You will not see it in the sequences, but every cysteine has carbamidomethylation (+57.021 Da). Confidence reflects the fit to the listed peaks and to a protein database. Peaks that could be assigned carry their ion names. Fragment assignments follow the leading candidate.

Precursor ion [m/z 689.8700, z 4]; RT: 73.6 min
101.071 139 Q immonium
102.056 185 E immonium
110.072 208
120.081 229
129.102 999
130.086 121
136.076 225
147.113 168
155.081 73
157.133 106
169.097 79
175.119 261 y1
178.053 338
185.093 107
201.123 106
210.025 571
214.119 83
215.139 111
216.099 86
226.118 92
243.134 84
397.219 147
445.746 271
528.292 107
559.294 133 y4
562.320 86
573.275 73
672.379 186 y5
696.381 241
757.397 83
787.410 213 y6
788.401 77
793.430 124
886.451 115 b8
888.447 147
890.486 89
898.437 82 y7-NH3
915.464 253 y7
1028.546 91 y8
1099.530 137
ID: KLEADSLEVKASKEQALQDLQQQR isolated at M+1
P(correct): 0.90
PTMs: none; Molecular formula: C116H199N35O42; Calculated monoisotopic mass: 2754.4512 Da; Backbone bonds with an ion: 7 of 23; Species: Homo sapiens; Observed mass: 2755.451 Da (M+1 peak)

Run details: The origin of the sample is Homo sapiens. Experimental condition: material: peripheral blood mononuclear cells; treatment: untreated control; extract: cytoplasmic proteins; method: LC-MS/MS, Q Exactive. Enzyme used for proteolysis: trypsin. Fragmented by HCD.